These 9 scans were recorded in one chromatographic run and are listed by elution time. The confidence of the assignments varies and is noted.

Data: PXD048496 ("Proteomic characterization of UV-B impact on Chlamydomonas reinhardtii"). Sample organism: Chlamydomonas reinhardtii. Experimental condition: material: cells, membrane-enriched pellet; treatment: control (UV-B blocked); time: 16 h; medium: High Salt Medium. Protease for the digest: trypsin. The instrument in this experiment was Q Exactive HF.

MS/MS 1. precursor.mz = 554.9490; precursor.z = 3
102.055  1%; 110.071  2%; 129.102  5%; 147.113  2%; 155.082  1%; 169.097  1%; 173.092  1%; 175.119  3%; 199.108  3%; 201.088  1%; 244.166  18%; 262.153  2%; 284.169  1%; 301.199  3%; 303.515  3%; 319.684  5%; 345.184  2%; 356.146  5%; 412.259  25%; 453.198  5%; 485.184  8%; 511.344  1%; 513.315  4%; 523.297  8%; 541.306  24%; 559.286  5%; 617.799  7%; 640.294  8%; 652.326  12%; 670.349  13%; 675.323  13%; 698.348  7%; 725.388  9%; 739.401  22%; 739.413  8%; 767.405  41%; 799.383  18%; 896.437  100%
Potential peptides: {"(+27.99)-RVKEPEPEEEPAPK": 0.75, "none of these": 0.25}
Ion assignments: 147.113 y1+, 244.166 y2+, 799.383 y7+, 896.437 y8+, 284.169 b2+, 541.306 b4+, 319.684 b5++, 767.405 b6+, 129.102 y1-H2O+, 652.326 y6-H2O+, 523.297 b4-H2O+, 262.153 b4-H2O++, 513.315 a4+, 739.413 a6+, 169.097 internal PA, 356.146 internal EPE, 453.198 internal EPEP, 485.184 internal EPEE, 102.055 imm. E

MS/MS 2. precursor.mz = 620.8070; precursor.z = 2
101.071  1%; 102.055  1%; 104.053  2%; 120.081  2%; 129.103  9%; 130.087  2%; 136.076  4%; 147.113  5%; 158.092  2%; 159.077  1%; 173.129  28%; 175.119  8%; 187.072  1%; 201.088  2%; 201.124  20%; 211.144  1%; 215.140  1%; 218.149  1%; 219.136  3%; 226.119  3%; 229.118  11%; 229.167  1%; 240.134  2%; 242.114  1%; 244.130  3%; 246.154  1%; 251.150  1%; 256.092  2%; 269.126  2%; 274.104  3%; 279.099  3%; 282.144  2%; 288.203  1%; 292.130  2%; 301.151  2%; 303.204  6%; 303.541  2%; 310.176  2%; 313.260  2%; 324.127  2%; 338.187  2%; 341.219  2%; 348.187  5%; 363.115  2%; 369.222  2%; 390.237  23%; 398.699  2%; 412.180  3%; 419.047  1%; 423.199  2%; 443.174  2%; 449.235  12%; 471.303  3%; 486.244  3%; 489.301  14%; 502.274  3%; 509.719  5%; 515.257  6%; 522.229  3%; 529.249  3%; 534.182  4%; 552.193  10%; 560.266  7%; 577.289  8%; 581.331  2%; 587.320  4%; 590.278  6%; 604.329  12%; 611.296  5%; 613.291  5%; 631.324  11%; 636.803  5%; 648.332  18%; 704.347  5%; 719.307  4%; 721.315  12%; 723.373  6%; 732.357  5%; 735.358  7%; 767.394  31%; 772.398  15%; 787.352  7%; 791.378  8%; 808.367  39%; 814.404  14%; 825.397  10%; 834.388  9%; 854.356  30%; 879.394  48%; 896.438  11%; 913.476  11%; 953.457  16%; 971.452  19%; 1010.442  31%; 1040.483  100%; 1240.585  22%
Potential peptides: {"SISGEYDVSK(+27.99)K": 0.90}
Ion assignments: 147.113 y1+, 303.204 y2+, 390.237 y3+, 489.301 y4+, 604.329 y5+, 767.394 y6+, 896.438 y7+, 953.457 y8+, 1040.483 y9+, 577.289 y10++, 201.124 b2+, 129.103 y1-H2O+, 130.087 y1-NH3+, 173.129 a2+, 159.077 internal GE-CO, 187.072 internal GE, 226.119 internal SK(+27.99)-H2O, 244.130 internal SK(+27.99), 256.092 internal SGE-H2O, 274.104 internal SGE, 279.099 internal YD, 102.055 imm. E, 136.076 imm. Y

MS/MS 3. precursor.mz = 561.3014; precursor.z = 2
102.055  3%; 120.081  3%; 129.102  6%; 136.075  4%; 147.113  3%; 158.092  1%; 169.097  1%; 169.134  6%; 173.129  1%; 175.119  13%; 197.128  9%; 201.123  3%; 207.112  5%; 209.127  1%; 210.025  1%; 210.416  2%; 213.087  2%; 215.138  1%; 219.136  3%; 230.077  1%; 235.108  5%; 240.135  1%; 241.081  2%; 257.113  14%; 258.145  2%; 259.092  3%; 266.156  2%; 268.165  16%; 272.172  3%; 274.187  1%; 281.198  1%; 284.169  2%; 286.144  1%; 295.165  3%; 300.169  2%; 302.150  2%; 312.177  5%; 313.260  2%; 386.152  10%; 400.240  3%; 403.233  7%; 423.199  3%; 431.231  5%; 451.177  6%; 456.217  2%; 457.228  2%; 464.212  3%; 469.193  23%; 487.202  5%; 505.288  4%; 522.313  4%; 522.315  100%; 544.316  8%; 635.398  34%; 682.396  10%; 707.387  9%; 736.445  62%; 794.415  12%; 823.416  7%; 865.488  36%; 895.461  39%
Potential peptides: {"(+27.99)-VEETLPIHR": 0.90}
Ion assignments: 175.119 y1+, 312.177 y2+, 522.315 y4+, 635.398 y5+, 736.445 y6+, 865.488 y7+, 257.113 b2+, 386.152 b3+, 487.202 b4+, 158.092 y1-NH3+, 505.288 y4-NH3+, 469.193 b4-H2O+, 197.128 internal TL-H2O, 215.138 internal TL, 241.081 internal EE-H2O, 259.092 internal EE, 102.055 imm. E

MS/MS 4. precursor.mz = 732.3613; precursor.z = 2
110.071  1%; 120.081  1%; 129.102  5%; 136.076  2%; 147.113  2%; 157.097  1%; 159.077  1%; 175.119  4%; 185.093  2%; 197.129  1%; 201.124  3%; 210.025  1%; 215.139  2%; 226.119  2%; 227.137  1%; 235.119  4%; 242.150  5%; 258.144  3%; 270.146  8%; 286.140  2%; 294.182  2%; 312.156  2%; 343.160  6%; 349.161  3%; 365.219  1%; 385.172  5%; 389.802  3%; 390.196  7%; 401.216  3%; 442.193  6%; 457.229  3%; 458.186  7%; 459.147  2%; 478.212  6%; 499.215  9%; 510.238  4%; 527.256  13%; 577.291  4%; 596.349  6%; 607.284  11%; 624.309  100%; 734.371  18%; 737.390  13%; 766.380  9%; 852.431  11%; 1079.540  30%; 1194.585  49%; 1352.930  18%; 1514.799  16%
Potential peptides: {"(+27.99)-GALDGGLDIPHNEK": 0.90}
Taxon: Chlamydomonas reinhardtii
Ion assignments: 147.113 y1+, 390.196 y3+, 527.256 y4+, 624.309 y5+, 737.390 y6+, 852.431 y7+, 1079.540 y10+, 1194.585 y11+, 270.146 b3+, 385.172 b4+, 442.193 b5+, 499.215 b6+, 129.102 y1-H2O+, 258.144 y2-H2O+, 510.238 y4-NH3+, 607.284 y5-NH3+, 242.150 a3+, 235.119 internal PH, 286.140 internal LDG, 343.160 internal LDGG, 349.161 internal PHN, 110.071 imm. H

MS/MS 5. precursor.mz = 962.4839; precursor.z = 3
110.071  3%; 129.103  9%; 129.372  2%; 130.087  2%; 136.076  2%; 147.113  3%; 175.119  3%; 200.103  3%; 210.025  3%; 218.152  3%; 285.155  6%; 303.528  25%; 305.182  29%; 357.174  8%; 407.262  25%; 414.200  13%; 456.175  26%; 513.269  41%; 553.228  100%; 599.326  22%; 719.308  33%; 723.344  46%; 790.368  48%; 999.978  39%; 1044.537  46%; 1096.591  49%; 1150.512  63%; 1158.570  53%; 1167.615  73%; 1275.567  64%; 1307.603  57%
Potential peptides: {"VEQGVVKPGDEVIFLPTHTTANPC(+47.98)TGK": 0.40, "none of these": 0.60}
Ion assignments: 147.113 y1+, 305.182 y3+, 456.175 y4+, 553.228 y5+, 1275.567 y12+, 357.174 b3+, 414.200 b4+, 513.269 b5+, 129.103 y1-H2O+, 130.087 y1-NH3+, 285.155 internal QGV, 110.071 imm. H

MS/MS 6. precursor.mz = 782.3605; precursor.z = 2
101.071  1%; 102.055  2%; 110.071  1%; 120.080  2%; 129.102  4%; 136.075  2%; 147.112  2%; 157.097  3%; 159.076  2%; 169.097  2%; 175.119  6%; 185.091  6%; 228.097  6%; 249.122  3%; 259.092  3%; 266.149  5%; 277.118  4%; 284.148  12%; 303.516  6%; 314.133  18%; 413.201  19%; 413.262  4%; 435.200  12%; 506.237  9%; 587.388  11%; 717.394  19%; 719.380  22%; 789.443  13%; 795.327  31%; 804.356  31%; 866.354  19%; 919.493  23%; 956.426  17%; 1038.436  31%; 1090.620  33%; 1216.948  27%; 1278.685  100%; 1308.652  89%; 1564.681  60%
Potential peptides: {"(+27.99)-GVEVLTAAC(+57.02)EAC(+57.02)QK": 0.85, "none of these": 0.15}
Taxon: Chlamydomonas reinhardtii
Ion assignments: 147.112 y1+, 435.200 y3+, 506.237 y4+, 1038.436 y9+, 185.091 b2+, 314.133 b3+, 413.201 b4+, 129.102 y1-H2O+, 157.097 a2+, 101.071 imm. Q, 102.055 imm. E

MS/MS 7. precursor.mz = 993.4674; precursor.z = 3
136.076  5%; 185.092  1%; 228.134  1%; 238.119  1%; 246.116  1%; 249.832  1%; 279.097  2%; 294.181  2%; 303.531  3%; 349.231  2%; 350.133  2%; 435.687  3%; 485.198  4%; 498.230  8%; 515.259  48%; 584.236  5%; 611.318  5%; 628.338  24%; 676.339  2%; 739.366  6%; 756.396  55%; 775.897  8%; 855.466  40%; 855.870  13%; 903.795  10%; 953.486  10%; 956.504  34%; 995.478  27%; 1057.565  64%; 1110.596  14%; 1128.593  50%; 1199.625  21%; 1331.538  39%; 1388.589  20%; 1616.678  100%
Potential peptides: unknown

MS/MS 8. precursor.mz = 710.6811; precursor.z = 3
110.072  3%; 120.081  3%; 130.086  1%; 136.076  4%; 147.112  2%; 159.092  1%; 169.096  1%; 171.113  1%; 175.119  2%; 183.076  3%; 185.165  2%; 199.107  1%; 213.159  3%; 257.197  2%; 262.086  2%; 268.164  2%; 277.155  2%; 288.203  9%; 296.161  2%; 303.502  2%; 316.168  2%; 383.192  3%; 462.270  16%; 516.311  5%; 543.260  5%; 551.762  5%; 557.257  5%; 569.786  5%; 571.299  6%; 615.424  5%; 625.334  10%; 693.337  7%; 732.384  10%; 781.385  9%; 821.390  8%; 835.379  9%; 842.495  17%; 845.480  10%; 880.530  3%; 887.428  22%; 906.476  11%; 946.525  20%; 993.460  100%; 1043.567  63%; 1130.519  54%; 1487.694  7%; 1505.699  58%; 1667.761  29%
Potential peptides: {"(+27.99)-GPLAEREPDHIFDYPAFK": 0.90}
Taxon: Chlamydomonas reinhardtii
Ion assignments: 147.112 y1+, 462.270 y4+, 625.334 y5+, 887.428 y7+, 183.076 b2+, 296.161 b3+, 781.385 b7+, 993.460 b9+, 1130.519 b10+, 1505.699 b13+, 130.086 y1-NH3+, 277.155 y2-NH3+, 1487.694 b13-H2O+, 268.164 a3+, 169.096 internal PA, 110.072 imm. H, 120.081 imm. F, 136.076 imm. Y

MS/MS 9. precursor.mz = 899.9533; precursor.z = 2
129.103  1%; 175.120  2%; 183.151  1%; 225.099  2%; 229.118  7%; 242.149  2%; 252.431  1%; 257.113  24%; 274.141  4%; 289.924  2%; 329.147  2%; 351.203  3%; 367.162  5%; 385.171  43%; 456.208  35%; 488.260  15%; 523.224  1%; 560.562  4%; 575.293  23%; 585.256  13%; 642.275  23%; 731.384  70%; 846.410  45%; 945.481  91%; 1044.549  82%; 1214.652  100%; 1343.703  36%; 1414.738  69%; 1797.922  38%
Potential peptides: {"(+27.99)-DIQAEGLVVDGVSHGFK": 0.85, "none of these": 0.15}
Taxon: Chlamydomonas reinhardtii
Ion assignments: 351.203 y3+, 488.260 y4+, 575.293 y5+, 731.384 y7+, 846.410 y8+, 945.481 y9+, 1044.549 y10+, 1214.652 y12+, 1343.703 y13+, 1414.738 y14+, 257.113 b2+, 385.171 b3+, 456.208 b4+, 585.256 b5+, 642.275 b6+, 129.103 y1-H2O+, 367.162 b3-H2O+, 229.118 a2+, 225.099 internal SH, 242.149 internal IQ, 329.147 internal QAE